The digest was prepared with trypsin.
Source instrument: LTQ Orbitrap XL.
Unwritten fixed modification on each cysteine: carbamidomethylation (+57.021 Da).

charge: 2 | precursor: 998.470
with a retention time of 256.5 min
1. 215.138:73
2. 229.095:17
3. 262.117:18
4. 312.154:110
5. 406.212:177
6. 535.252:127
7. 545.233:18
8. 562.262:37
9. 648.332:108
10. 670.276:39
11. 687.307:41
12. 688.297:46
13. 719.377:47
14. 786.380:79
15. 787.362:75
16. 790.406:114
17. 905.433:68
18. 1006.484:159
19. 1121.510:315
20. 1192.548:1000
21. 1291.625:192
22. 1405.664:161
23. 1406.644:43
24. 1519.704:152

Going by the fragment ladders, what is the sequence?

Taking the precursor at m/z 998.470 with its charge of 2+, we get a neutral mass of 1994.925 Da.

We read the y series from the C-terminus, starting from water plus a proton (19.018):
y ion 406.212: +387.194 = a stretch that the mass alone does not identify
y ion 535.252: +129.040 = E
y ion 648.332: +113.080 = L/I
y ion 719.377: +71.045 = A
y ion 790.406: +71.029 = A
y ion 905.433: +115.027 = D
y ion 1006.484: +101.051 = T
y ion 1121.510: +115.026 = D
y ion 1192.548: +71.038 = A
y ion 1291.625: +99.077 = V
y ion 1405.664: +114.039 = N
y ion 1519.704: +114.040 = N
Taking the last y ion from MH+ leaves 476.23 = a stretch that the mass alone does not identify

Result: [476.23]NNVADTDAALE[387.194], incomplete where a mass is shown. L is written for L/I.

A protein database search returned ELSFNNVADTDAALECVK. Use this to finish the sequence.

The gap of 476.23 is ELSF, calculated 476.227.
The gap of 387.194 is C[+57.0215]VK, calculated 387.194.
Its calculated mass is 1994.926 Da, and the precursor gives 1994.925.

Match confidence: confident
What each peak is:
mz,ion
215.14,a2
262.12,int. FN
312.15,b3-H2O
406.21,y3
535.25,y4
648.33,y5
687.31,b6-H2O
688.30,b6-NH3
719.38,y6
786.38,b7-H2O
787.36,b7-NH3
790.41,y7
905.43,y8
1006.48,y9
1121.51,y10
1192.55,y11
1291.63,y12
1405.66,y13
1519.70,y14